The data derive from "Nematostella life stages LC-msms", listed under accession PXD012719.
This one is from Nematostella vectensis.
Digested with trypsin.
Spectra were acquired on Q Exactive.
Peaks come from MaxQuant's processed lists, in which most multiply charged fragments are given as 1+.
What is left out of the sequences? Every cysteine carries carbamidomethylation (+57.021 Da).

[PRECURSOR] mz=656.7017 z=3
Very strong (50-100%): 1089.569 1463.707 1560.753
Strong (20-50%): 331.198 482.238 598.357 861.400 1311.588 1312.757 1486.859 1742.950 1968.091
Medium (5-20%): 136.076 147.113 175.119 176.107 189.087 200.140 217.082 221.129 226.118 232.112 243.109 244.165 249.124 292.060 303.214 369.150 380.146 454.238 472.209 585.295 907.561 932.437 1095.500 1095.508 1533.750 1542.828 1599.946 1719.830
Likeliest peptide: SSGHLPEKPQPVIPGLPSK
Match probability: 90%
Mods: none
Theoretical neutral mass: 1967.0840 Da
Mass error: -0.4 ppm
Explained intensity: 25%
Cleavages seen: 6 of 18
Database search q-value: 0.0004
Source protein: Eukaryotic translation initiation factor 4E nuclear import factor 1 (NEMVEDRAFT_v1g248360, A7T0K1)
Residues: 607-625
Organism: Nematostella vectensis
Peak annotations: 147.113 (y1), 331.198 (y3), 598.357 (y6), 907.561 (y9), 1486.859 (y14), 1599.946 (y15), 369.150 (b4), 482.238 (b5), 454.238 (a5), 1968.091 (precursor)